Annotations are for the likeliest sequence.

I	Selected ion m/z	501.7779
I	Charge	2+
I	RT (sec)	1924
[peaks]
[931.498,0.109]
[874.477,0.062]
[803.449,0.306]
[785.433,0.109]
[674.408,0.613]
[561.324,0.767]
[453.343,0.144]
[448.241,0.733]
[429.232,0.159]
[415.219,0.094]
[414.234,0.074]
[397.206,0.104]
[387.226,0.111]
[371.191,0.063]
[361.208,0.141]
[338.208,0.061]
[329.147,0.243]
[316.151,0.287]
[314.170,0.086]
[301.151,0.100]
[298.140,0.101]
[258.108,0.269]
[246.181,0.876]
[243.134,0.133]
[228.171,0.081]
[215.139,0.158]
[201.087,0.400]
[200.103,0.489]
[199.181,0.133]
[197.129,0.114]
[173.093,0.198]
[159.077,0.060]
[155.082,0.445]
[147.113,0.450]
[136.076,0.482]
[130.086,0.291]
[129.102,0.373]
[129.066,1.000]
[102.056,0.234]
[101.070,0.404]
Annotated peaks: 101.070 = a2; 102.056 = immonium E; 129.066 = b2; 129.102 = y1-H2O; 130.086 = y1-NH3; 147.113 = y1; 173.093 = AE-CO internal; 200.103 = b3; 201.087 = AE internal; 215.139 = EI-CO internal; 228.171 = y2-H2O; 243.134 = EI internal; 246.181 = y2; 258.108 = GAE internal; 298.140 = ISD-H2O internal; 301.151 = a4; 314.170 = AEI internal; 316.151 = ISD internal; 329.147 = b4; 361.208 = y3; 371.191 = GAEI internal; 415.219 = ISDV internal; 429.232 = y8-NH3++; 448.241 = y4; 561.324 = y5; 674.408 = y6; 785.433 = y7-H2O; 803.449 = y7
Peptide call: AGAEIISDVK
ID confidence: near certain
Modified residues: none; Calculated monoisotopic mass: 1001.5393 Da; Explained intensity: 83%; Backbone bonds with an ion: 8 of 9; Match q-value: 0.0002; From protein: proton-translocating NAD(P)(+) transhydrogenase (TPE_1738, S5ZNP3); Observed mass: 1001.541 Da; Order not shown by the fragments: A1-G2

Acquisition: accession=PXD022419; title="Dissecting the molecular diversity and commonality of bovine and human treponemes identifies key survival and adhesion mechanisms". Recorded for this sample: organism: Treponema pedis; material: cell pellet. The digest was prepared with trypsin. The spectra were recorded on Q Exactive.